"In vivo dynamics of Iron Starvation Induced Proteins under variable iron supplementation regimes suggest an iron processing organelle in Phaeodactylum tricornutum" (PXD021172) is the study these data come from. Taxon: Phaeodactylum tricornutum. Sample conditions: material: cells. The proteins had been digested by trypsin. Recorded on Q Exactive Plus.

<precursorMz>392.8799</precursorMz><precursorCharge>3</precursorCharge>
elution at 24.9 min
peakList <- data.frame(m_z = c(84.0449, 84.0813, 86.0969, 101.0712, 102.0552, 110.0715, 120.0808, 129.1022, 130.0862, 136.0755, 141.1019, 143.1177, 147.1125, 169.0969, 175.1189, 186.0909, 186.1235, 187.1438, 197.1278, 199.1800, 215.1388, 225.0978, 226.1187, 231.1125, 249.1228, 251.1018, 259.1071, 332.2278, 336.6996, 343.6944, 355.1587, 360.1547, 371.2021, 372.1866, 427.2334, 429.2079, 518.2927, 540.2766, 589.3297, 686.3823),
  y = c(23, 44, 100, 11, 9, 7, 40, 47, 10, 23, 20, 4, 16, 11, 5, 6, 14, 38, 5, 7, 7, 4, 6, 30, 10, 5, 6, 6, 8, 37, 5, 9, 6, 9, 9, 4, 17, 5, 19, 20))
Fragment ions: 147.1125 y1; 332.2278 y3; 518.2927 y5; 589.3297 y6; 686.3823 y7; 343.6944 y7^2+; 129.1022 y1-H2O; 130.0862 y1-NH3; 259.1071 b2-H2O; 360.1547 b3-H2O; 102.0552 a1; 249.1228 a2; 141.1019 internal PA-CO; 169.0969 internal PA; 186.1235 internal GK; 187.1438 internal TL-CO; 197.1278 internal TL-H2O; 215.1388 internal TL; 226.1187 internal PAG; 355.1587 internal PAGE; 372.1866 internal GEGK; 540.2766 internal PAGEGK; 84.0449 imm(E-H2O); 84.0813 imm(K-NH3); 86.0969 imm(L/I); 120.0808 imm(F)
ID: EFTLPAGEGKK
Confidence: confident, 99%
Modified residues: none; Molecular formula: C53H85N13O17; Error: -0.7 ppm; Intensity explained: 81%; From protein: NAD-dependent epimerase/dehydratase domain-containing protein (PTTT1_LOCUS29762, A0A8J9TFB8); Protein's organism: Phaeodactylum tricornutum; Residues whose order the peaks leave open: E1-L4, G7-E8, G9-K10